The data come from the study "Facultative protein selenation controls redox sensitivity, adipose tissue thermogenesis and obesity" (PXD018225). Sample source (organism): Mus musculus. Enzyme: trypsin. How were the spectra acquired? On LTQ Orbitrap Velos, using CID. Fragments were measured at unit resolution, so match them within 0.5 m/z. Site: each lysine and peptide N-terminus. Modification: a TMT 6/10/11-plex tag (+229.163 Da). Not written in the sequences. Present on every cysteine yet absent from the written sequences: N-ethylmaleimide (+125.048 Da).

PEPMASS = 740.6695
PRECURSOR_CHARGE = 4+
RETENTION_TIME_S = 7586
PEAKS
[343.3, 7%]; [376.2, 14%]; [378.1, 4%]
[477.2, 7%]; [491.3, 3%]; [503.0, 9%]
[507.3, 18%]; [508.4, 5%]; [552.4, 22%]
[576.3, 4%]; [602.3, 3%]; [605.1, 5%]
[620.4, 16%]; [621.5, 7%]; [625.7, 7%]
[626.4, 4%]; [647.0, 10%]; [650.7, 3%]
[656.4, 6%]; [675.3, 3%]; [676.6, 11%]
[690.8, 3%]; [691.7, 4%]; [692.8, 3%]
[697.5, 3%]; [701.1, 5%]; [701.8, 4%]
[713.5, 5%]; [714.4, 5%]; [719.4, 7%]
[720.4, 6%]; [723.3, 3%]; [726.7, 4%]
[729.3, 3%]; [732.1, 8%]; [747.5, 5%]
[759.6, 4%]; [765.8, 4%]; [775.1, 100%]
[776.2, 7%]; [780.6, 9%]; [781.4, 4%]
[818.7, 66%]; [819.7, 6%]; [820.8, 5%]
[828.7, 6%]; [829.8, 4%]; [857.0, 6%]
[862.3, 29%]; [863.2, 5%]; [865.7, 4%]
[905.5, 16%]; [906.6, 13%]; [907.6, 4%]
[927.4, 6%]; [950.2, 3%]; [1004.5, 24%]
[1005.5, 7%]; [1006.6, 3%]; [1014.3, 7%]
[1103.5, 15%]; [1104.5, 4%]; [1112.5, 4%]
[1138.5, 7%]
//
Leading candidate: KGEPISCEDLGVSGALTVLMK (near certain)
PTMs: only the fixed ones; Chemical formula: C122[13C]12H226N27[15N]3O39S2; Backbone bonds with an ion: 7 of 20; Protein match: C-1-tetrahydrofolate synthase, cytoplasmic (Mthfd1, Q922D8); Species: Mus musculus; Order not fixed by the main ion series: K1-G11, V12-S13, A15-T17
Marked peaks:
y7+ 1004.5
y2+ 507.3
y3+ 620.4
y1+ 376.2
y7++ 503.0
y4+ 719.4
y7+ isotope 1005.5
y3+ isotope 621.5
b11++ 857.0
y2+ isotope 508.4
b2-H2O+ 626.4
b13++ 950.2